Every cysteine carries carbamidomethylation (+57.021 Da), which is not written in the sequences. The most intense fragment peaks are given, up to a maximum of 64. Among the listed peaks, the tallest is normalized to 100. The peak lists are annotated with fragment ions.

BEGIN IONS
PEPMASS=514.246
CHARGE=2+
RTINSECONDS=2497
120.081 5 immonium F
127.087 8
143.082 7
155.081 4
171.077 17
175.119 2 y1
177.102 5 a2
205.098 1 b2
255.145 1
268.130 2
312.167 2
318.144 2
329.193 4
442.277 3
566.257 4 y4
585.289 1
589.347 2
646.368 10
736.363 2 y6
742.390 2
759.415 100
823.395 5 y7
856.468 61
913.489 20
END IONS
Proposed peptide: GFSGIFEDR
Conf.: very likely
Modifications: none
Molecular formula: C46H66N12O15
Calculated mass: 1026.4771 Da
Matched intensity: 9%
Source protein: Platelet-derived growth factor receptor beta (PDGFRB, P09619)
Taxon: Homo sapiens

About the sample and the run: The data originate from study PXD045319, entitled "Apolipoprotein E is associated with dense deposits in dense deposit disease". The sample is from Homo sapiens. The sample: material: laser-microdissected glomeruli (FFPE kidney biopsy). The digestion used trypsin.